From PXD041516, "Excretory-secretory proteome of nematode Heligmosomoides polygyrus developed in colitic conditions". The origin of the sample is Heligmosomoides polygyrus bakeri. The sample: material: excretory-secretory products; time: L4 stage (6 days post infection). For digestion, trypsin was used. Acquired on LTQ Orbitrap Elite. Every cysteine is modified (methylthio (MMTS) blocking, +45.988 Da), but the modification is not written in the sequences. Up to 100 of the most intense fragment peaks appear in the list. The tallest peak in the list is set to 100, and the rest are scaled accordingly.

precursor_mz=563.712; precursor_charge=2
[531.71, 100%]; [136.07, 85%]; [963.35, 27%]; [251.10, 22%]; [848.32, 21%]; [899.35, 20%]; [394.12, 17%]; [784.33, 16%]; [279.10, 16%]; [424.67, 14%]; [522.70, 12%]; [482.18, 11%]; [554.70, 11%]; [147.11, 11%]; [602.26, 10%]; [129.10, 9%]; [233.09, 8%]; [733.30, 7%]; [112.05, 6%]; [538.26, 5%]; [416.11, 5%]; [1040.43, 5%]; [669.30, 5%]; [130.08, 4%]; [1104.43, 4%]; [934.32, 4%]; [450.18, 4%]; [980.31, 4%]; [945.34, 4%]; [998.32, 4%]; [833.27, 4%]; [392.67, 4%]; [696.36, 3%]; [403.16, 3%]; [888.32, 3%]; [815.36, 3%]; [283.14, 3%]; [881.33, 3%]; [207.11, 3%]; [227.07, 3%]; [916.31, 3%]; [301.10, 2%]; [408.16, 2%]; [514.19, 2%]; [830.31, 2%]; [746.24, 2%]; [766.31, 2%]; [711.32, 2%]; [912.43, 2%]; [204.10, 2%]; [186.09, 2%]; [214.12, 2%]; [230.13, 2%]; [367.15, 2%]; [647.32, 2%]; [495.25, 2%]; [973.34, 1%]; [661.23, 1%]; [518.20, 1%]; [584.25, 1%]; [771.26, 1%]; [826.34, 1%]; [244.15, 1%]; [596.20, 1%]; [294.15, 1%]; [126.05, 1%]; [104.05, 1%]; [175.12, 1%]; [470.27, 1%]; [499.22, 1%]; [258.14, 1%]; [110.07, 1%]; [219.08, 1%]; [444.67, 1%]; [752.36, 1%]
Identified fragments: none
Best candidate: no reliable match